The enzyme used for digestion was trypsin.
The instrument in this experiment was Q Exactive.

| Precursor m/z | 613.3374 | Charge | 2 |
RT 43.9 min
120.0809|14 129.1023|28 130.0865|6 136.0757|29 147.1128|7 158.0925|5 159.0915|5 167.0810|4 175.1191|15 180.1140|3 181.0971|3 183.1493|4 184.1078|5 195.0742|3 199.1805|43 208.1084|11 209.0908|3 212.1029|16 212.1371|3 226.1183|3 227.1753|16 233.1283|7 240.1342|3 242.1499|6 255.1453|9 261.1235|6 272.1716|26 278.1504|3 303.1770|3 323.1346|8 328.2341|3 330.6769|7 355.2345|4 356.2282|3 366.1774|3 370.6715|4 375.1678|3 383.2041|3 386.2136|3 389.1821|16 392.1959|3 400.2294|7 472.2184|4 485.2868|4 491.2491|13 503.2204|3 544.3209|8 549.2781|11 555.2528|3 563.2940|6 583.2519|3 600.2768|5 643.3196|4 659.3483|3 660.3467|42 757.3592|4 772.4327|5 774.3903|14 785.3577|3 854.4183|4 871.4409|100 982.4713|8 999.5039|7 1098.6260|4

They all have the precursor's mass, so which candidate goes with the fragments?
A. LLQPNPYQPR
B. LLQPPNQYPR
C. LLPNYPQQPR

A
Matched b and y ions per candidate: 11 for A, 8 for B and 5 for C.

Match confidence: high
Annotated peaks: 136.08 [Imm-Y], 158.09 [y1-NH3], 175.12 [y1], 184.11 [internal PN-CO], 199.18 [a2], 212.10 [internal PN], 226.12 [internal QP], 227.18 [b2], 233.13 [internal PY-CO], 242.15 [internal LQ], 255.15 [y2-NH3], 261.12 [internal PY], 272.17 [y2], 330.68 [y5++], 355.23 [b3], 375.17 [internal NPY], 383.20 [y3-NH3], 389.18 [internal PYQ], 400.23 [y3], 472.22 [internal PNPY], 563.29 [y4], 600.28 [internal PNPYQ], 643.32 [y5-NH3], 660.35 [y5], 757.36 [y6-NH3], 774.39 [y6], 854.42 [y7-NH3], 871.44 [y7], 982.47 [y8-NH3], 999.50 [y8]